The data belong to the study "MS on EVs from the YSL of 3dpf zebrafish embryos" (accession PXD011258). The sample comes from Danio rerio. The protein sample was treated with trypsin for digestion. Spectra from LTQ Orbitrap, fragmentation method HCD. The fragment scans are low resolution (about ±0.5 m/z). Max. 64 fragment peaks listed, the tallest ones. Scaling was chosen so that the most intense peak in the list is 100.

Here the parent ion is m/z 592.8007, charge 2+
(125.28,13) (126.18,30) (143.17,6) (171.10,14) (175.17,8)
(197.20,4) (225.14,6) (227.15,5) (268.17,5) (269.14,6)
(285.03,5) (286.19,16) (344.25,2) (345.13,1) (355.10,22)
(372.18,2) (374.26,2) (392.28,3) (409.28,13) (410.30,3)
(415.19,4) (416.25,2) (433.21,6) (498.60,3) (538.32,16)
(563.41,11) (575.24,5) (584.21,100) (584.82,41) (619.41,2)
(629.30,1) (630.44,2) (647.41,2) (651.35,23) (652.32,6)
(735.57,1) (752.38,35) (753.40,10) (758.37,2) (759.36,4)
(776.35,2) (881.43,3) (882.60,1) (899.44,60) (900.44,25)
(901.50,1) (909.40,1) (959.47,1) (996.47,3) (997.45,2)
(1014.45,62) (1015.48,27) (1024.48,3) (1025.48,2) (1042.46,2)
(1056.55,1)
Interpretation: [+42.0106]-KDFTLEFSR
Est. probability: 90%
Other candidates: none
Calculated monoisotopic mass: 1183.5873 Da
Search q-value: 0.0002
Protein match: Calcium-transporting ATPase (atp2a1, Q642Z0)
Measured neutral mass: 1183.587 Da
Peak identities: p-H2O^2 584.21; y8 1014.45; y7 899.44; y6 752.38; y8 M+1 1015.48; y7 M+1 900.44; y5 651.35; y4 538.32; b2 286.19; b1 171.10; y3 409.28; y6 M+1 753.40; y1 175.17; b2-NH3 269.14; y5 M+1 652.32; a1 143.17; b3 433.21; b2-H2O 268.17; b3-H2O 415.19; b6-NH3 759.36; y3 M+1 410.30; y8-H2O 996.47; y7-H2O 881.43; y3-NH3 392.28; b6-H2O 758.37; b6 776.35; y7-H2O M+1 882.60; b5-H2O 629.30